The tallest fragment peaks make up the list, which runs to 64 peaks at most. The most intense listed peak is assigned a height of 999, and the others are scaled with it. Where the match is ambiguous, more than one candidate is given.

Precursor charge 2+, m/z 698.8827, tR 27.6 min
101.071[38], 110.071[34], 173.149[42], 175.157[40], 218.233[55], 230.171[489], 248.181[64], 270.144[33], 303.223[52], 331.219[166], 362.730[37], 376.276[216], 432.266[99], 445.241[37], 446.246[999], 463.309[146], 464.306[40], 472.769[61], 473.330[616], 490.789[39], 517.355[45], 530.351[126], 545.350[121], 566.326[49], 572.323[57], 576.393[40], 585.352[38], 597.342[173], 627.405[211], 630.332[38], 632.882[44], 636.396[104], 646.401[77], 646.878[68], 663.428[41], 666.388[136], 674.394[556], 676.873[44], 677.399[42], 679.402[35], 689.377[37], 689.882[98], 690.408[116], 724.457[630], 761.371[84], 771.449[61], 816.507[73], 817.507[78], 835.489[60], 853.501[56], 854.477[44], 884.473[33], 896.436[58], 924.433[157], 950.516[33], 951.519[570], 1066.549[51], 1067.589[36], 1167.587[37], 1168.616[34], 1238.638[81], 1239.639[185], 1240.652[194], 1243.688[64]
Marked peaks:
intact tag 230.171
a1 303.223
b1 331.219
y1 376.276
b2 446.246
y2 473.330
b4 630.332
y3 636.396
precursor-H2O²⁺ 689.882
b5 761.371
a6 896.436
b6 924.433
y6 951.519
y7 1066.549
Suggested sequence: [TMT6plex]-TDPSMYPK[TMT6plex]
Confidence: confident, 99%
Modifications: a TMT 6/10/11-plex tag on the N-terminus and a TMT 6/10/11-plex tag on K8 | Chemical formula: C57[13C]8H103N11[15N]2O18S | Theoretical neutral mass: 1395.7474 Da | Error: +2.5 ppm | Species: Rattus norvegicus | Neutral mass: 1395.751 Da
Likely also present: [TMT6plex]-TTIEPPPGK[TMT6plex] [z=2] - b2 432.266, y3 530.351, b3 545.350, y4 627.405, b4 674.394, y5 724.457, b5 771.449, y6 853.501

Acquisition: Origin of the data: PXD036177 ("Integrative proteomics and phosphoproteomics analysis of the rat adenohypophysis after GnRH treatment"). Organism of origin: Rattus norvegicus. Sample conditions: material: adenohypophysis; multiplexed conditions: negative control and GnRH (gonadorelin) treated. Proteolytic enzyme: trypsin. Mass spectrometer Q Exactive HF, fragmentation HCD.